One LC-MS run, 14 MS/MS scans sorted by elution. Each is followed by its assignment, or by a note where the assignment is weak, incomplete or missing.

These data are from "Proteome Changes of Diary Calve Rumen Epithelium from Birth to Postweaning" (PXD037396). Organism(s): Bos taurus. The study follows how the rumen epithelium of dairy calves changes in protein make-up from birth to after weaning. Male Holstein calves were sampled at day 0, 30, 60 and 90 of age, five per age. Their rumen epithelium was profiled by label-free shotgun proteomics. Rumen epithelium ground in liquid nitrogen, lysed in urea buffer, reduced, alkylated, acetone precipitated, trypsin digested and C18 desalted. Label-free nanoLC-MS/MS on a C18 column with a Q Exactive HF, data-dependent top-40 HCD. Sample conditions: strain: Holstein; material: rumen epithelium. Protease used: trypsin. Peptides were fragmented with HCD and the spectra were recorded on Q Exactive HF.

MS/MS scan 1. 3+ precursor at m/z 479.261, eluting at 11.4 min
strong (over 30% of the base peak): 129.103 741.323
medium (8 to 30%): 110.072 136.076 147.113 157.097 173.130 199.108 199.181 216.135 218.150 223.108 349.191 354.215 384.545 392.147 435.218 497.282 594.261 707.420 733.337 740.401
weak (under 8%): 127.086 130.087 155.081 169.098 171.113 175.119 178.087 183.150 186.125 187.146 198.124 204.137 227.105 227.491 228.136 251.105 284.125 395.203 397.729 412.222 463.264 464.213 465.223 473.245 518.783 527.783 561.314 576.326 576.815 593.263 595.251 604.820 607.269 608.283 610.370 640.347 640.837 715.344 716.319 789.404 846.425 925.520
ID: GVAGPEGKPGLQGP(ox)R
Confidence: 0.45
Lower-ranked matches: GVAGPEGKP(ox)GLQGPR [0.25]
These differ only in where the modification sits.
Ions assigned under the best match: a2 129.103; y2-NH3++ 136.076; b2 157.097; y1 175.119; b3 228.136; internal GPE 284.125; internal PEGK 412.222; y9++ 463.264; y4 473.245; y10-H2O++ 518.783; y10++ 527.783; y12++ 604.820; y13++ 640.347; y7 740.401; y9 925.520

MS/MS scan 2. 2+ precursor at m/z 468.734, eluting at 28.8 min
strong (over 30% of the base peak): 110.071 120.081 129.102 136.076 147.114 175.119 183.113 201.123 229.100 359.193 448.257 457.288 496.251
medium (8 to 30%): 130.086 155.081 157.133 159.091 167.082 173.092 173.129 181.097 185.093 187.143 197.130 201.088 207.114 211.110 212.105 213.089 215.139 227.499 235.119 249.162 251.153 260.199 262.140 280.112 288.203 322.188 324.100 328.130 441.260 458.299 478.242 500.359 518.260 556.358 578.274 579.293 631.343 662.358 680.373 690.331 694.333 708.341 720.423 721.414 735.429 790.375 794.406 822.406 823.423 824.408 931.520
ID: C(pyrocam)LAIHPDK
Confidence: 0.75
Ions assigned: imm H 110.071; y1-H2O 129.102; y1-NH3 130.086; y1 147.114; a2 229.100; y2 262.140; internal AIH 322.188; b3 328.130; y3 359.193; y4-H2O 478.242; y4 496.251; b5 578.274; y6-H2O 662.358; y6 680.373

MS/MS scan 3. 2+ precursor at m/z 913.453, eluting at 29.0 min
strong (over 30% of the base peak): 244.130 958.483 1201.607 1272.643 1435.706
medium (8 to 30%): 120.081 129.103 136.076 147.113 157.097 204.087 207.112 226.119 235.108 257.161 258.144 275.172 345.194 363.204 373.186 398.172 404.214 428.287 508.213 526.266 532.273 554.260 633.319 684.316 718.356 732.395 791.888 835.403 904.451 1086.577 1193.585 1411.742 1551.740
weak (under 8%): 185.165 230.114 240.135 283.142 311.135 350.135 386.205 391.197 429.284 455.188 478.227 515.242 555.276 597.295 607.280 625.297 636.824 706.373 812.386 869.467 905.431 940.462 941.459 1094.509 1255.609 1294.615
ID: GVSFYADKPEVTQEQK
Confidence: 0.99
Ions assigned: imm F 120.081; a2 129.103; imm Y 136.076; y1 147.113; b2 157.097; internal SF-CO 207.112; b3-H2O 226.119; internal TQ 230.114; internal SF 235.108; b3 244.130; y2-H2O 257.161; y2-NH3 258.144; y2 275.172; internal YAD 350.135; a4 363.204; b4-H2O 373.186; y3-H2O 386.205; b4 391.197; internal SFY 398.172; y3 404.214; internal YADK 478.227; y4-NH3 515.242; a5 526.266; y4 532.273; b5 554.260; internal PEVTQ 555.276; b11++ 597.295; b6-H2O 607.280; b6 625.297; y5 633.319; y11++ 636.824; internal PEVTQE 684.316; y12++ 718.356; y6 732.395; y13++ 791.888; y14++ 835.403; precursor-H2O++ 904.451; y8-H2O 940.462; y8-NH3 941.459; y8 958.483; y9 1086.577; b10 1094.509; b11 1193.585; y10 1201.607; y11-NH3 1255.609; y11 1272.643; b12 1294.615; y12 1435.706; b14 1551.740

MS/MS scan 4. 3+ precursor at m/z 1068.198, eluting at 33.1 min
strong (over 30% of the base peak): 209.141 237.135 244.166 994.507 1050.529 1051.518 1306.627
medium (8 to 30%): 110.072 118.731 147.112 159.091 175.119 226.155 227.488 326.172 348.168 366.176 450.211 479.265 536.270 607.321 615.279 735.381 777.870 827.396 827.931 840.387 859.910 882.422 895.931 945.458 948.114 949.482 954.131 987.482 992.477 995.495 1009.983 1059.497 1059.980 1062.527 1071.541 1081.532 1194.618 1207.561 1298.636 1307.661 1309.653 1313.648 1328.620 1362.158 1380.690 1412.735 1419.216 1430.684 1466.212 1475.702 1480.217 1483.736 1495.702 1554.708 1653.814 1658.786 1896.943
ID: HVELQQQESQVPEVHVELQQQESQVPK plus a sodium ion in place of a proton (+21.982 Da), site not determined
Confidence: 0.90
Ions assigned: imm H 110.072; y1 147.112; a2 209.141; y2-H2O 226.155; b2 237.135; y2 244.166; b3-H2O 348.168; b3 366.176; b4 479.265; y9++ 536.270; b5 607.321; b6 735.381; b13++ 777.870; b14++ 827.396; b15++ 895.931; b16++ 945.458; b8 992.477; b17++ 1009.983; y18++ 1062.527; y9 1071.541; b10 1207.561; y22++ 1298.636; b11 1306.627; y11 1313.648; y12 1412.735; y24++ 1419.216; b24++ 1430.684; b25++ 1480.217; y25++ 1483.736; b13 1554.708; b14 1653.814; y16 1896.943

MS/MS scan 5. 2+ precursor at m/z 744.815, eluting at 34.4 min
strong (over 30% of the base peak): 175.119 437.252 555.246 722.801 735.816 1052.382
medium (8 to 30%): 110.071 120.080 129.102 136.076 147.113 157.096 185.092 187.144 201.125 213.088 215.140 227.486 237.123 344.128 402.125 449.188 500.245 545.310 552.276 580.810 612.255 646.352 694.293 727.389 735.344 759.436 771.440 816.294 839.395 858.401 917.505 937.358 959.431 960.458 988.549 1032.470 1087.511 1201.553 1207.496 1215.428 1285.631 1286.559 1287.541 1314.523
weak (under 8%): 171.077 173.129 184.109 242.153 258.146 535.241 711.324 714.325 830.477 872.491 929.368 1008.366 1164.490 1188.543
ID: TYDSYLGDDYVR with a sodium ion in place of a proton (+21.982 Da); the site is not settled
Confidence: 0.90
Ions assigned: imm Y 136.076; y1 175.119; a2 237.123; b3 402.125; y3 437.252; y4-NH3 535.241; y4 552.276; y11++ 694.293; precursor-H2O++ 735.816; b8 937.358; b9 1052.382; y9 1087.511; y10-NH3 1207.496; b10 1215.428; b11 1314.523

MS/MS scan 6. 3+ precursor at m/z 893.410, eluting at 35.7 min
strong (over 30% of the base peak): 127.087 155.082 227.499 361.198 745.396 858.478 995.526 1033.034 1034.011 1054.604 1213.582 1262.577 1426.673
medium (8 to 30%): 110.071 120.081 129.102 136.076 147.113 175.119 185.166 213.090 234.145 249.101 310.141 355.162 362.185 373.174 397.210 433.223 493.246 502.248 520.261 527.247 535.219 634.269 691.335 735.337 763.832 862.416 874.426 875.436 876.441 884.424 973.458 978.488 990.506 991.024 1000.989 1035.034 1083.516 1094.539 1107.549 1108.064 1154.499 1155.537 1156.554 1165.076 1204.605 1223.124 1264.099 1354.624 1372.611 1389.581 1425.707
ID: GPPDFSS(ph)DEEREPTPVLGSGAAVAGR
Confidence: 0.55
Lower-ranked matches: GPPDFS(ph)SDEEREPTPVLGSGAAVAGR [0.15]; GPPDFSSDEEREPT(ph)PVLGSGAAVAGR [0.15]
These differ only in where the modification sits.
Ions assigned under the best match: imm F 120.081; a2 127.087; b2 155.082; y1 175.119; internal PPD 310.141; y9 745.396; b14-H3PO4++ 763.832; y10 858.478; y21-H3PO4++ 1034.011; y12 1054.604; y22-H3PO4++ 1107.549; y24-H3PO4++ 1213.582; y24++ 1262.577

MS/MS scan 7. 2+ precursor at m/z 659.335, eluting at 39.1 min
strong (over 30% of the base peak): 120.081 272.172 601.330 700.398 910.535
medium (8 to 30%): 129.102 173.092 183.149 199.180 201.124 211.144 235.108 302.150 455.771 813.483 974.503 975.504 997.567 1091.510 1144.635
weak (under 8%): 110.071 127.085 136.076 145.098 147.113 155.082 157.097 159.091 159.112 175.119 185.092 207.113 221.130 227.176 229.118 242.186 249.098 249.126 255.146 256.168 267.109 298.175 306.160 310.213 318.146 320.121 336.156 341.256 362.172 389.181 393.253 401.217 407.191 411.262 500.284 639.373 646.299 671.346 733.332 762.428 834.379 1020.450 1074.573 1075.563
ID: LIAWTSPQN(deam)MR
Confidence: 0.55
Lower-ranked matches: LIAWTSPQ(deam)NMR [0.35]
These differ only in where the modification sits.
Ions assigned under the best match: imm W 159.091; y1 175.119; a2 199.180; b2 227.176; y2 306.160; y5 646.299; y6 733.332; y7 834.379; y8 1020.450

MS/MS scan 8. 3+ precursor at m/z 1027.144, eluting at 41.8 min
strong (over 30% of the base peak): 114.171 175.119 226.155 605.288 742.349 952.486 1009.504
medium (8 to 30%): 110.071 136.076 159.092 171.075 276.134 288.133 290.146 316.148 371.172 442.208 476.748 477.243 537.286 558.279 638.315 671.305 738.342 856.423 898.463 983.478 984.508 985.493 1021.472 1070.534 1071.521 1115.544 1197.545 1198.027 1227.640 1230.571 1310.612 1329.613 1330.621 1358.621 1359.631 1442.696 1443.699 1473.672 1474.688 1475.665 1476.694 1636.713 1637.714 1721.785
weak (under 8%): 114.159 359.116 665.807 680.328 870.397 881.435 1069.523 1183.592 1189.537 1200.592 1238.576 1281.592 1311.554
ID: WTTAPKPTMADELYDQDYPIHSVEDR picked at isotope +1
Confidence: 0.65
Lower-ranked matches: WTTAPKPTMADELYDQ(deam)DYPIHSVEDR [0.15]
The extra dalton could be deamidation or an isotope peak.
Ions assigned under the best match: imm H 110.071; imm Y 136.076; imm W 159.092; y1 175.119; internal PK 226.155; b2 288.133; y2 290.146; internal SVE 316.148; b3-H2O 371.172; b4-H2O 442.208; y8++ 476.748; y9++ 558.279; y5 605.288; y11-NH3++ 671.305; y6 742.349; y8 952.486; y9 1115.544; y20++ 1197.545; b11 1200.592; y10 1230.571; b12 1329.613; b23++ 1330.621; y11 1358.621; y11 isotope 1359.631; b13 1442.696; b13 isotope 1443.699; y12 1473.672; y12 isotope 1474.688; y13 1636.713; y13 isotope 1637.714

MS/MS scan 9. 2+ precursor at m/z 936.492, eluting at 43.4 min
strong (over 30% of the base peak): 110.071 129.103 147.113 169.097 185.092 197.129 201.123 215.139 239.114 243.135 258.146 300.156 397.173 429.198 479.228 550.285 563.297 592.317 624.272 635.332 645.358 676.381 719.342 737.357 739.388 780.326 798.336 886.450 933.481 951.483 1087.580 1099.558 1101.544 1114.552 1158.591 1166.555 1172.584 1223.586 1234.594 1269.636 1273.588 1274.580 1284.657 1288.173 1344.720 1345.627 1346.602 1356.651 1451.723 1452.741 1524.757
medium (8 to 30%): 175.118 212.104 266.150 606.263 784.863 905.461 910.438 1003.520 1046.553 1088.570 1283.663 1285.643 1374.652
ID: EIN(deam)GISVANQTVEQLQK
Confidence: 0.85
Ions assigned: y1-H2O 129.103; y1 147.113; a2 215.139; b2 243.135; y2-NH3 258.146; b4-H2O 397.173; y5 645.358; y9 1087.580; y10 1158.591; y12 1344.720; b13 1356.651

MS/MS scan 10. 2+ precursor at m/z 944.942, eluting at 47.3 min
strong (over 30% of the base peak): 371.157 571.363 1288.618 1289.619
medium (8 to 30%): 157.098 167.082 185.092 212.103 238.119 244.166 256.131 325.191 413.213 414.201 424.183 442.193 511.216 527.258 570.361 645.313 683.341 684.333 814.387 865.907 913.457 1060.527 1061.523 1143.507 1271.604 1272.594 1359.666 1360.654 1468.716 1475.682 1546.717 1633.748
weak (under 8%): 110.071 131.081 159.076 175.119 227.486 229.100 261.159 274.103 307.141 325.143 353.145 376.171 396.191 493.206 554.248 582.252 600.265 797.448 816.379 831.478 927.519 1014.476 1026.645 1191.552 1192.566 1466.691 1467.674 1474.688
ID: EANVDAVDIM(ox)GC(cam)TALHR picked at isotope +1
Confidence: 0.75
Ions assigned: imm H 110.071; y1 175.119; b4-H2O 396.191; b4 414.201; b5-H2O 511.216; b6-H2O 582.252; b6 600.265; y7 814.387; y11-NH3 1271.604; y11 1288.618; y11 isotope 1289.619; y12 1359.666; y13 1474.688; y13 isotope 1475.682

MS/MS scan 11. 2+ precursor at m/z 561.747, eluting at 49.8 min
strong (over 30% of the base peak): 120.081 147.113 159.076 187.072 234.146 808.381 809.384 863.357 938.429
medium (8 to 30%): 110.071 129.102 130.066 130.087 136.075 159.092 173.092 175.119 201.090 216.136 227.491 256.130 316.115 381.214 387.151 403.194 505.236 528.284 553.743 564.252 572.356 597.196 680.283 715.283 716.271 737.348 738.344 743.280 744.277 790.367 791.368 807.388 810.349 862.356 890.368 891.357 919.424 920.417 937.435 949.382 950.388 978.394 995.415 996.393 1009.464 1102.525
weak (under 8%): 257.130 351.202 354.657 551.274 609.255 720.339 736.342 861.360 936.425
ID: unidentified

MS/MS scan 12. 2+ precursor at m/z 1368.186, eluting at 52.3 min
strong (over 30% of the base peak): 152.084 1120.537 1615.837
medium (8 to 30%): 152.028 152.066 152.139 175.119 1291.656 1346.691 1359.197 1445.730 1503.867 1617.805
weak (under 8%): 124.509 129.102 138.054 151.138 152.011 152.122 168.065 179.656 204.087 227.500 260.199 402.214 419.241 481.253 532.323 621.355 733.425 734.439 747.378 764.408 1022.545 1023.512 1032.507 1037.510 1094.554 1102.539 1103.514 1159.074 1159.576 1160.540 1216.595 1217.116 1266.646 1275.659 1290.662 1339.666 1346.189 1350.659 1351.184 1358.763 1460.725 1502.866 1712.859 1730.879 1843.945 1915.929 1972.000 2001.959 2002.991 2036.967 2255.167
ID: GPP(ox)GRP(ox)GLP(ox)GADGLP(ox)GPP(ox)GTMLMLPFR
Confidence: 0.35
Ions assigned: y1 175.119; y3-NH3 402.214; y3 419.241; b5 481.253; y4 532.323; b8-NH3 747.378; b8 764.408; b23++ 1102.539; b12-NH3 1103.514; b12 1120.537; b24++ 1159.074; b24++ isotope 1159.576; b13-NH3 1160.540; y11 1275.659; b14 1290.662; y26++ 1339.666; precursor-H2O++ 1359.197; y13 1445.730; b16 1460.725; y15 1615.837; y16-H2O 1712.859; y16 1730.879; y19 1972.000

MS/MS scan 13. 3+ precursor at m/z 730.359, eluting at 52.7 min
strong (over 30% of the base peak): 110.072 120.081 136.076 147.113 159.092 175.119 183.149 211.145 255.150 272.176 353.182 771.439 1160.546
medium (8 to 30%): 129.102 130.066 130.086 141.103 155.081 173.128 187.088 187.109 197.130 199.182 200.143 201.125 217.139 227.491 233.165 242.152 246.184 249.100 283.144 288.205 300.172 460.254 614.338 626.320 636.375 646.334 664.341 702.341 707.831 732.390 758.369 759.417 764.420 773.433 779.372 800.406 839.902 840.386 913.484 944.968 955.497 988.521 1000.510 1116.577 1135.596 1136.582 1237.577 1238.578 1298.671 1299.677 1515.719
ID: WLPLYGC(cam)YFSQHGGIYVK picked at isotope +1
Confidence: 0.99
Ions assigned: imm H 110.072; imm F 120.081; y1-H2O 129.102; y1-NH3 130.086; imm Y 136.076; y1 147.113; imm W 159.092; y2 246.184; a2 272.176; b2 300.172; y6 636.375; y13++ 758.369; y7 773.433; y14++ 839.902; y16++ 944.968; y9 988.521; y10 1135.596; y11 1298.671; y11 isotope 1299.677; y13 1515.719

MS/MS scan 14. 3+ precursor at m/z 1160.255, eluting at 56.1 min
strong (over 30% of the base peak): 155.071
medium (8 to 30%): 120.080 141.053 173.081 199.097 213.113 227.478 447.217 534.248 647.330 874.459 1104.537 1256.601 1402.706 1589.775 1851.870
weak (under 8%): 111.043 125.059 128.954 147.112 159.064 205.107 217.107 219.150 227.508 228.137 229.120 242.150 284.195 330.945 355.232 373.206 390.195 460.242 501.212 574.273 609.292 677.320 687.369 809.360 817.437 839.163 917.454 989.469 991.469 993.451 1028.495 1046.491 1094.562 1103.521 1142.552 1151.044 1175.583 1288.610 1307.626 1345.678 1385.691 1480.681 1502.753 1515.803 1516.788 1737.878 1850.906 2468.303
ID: LDLNSDGQLDFQEFLNLIGGLAIAC(cam)HESFIK picked at isotope +1
Confidence: 0.80
Ions assigned: imm F 120.080; y1 147.112; b2 229.120; y8 991.469; y9 1104.537; y10 1175.583; y12 1345.678; y13-NH3 1385.691; y13 1402.706; y27-H2O++ 1502.753; y14 1515.803